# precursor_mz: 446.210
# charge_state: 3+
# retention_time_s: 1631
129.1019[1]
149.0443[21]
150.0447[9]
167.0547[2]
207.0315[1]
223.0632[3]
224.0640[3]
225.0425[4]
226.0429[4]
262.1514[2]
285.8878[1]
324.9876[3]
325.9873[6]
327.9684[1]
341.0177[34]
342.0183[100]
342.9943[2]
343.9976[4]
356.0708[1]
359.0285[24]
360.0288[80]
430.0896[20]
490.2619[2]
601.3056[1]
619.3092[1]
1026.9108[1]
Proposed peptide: MKDNQTEVESR
How sure: strong
Modifications: none
Molecular formula: C52H89N17O22S
Share of listed intensity explained: 2%
Precursor neutral mass: 1335.608 Da
Stretches of unproven order: M1-T6, V8-E9, S10-R11
Interpreted peaks: 262.15 = y2+, 490.26 = y4+, 619.31 = y5+, 601.31 = y5-H2O+

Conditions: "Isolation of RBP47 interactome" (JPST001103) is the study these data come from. Sample from Arabidopsis thaliana. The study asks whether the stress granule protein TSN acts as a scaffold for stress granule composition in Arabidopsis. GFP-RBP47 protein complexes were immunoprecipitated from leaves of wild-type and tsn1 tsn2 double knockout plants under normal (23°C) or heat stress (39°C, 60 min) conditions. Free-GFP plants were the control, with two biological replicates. The sample: material: leaf; extract: anti-GFP immunoprecipitate, on-bead tryptic digest. Digested with trypsin. MS/MS acquired on LTQ Orbitrap.